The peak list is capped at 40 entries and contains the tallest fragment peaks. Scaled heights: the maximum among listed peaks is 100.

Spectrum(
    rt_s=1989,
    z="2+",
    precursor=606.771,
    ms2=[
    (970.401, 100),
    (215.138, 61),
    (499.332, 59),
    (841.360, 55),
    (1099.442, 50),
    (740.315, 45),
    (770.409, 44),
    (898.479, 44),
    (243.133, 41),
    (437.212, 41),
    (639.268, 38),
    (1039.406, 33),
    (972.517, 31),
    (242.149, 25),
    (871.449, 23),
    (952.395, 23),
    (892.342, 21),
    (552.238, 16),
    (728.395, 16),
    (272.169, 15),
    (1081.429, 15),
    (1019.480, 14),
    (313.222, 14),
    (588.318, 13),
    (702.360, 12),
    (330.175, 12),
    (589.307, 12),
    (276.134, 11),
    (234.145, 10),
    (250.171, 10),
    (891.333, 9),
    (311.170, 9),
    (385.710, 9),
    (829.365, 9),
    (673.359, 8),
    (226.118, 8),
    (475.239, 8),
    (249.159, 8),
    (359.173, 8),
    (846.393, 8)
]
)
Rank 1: IEETTSDFDR 99%
Molecular formula: C50H77N13O22
Matched intensity: 49%
Bond coverage: 7 of 9
Observed mass: 1211.527 Da
Order taken from the database: F8-R10
Ion assignments: 215.138 -> a2+ | 243.133 -> b2+ | 437.212 -> y3+ | 552.238 -> y4+ | 639.268 -> y5+ | 740.315 -> y6+ | 841.360 -> y7+ | 952.395 -> y8-H2O+ | 970.401 -> y8+ | 1081.429 -> y9-H2O+ | 1099.442 -> y9+

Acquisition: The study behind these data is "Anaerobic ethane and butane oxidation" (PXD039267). Recorded for this sample: organism: enrichment culture dominated by Candidatus Alkanivorans nitratireducens; material: enrichment culture cells; treatment: butane and nitrate; time: Phase 1 (nitrate reduction); setting: anaerobic bioreactor. Digestion of the proteins employed trypsin. Which instrument and fragmentation? Q Exactive and HCD.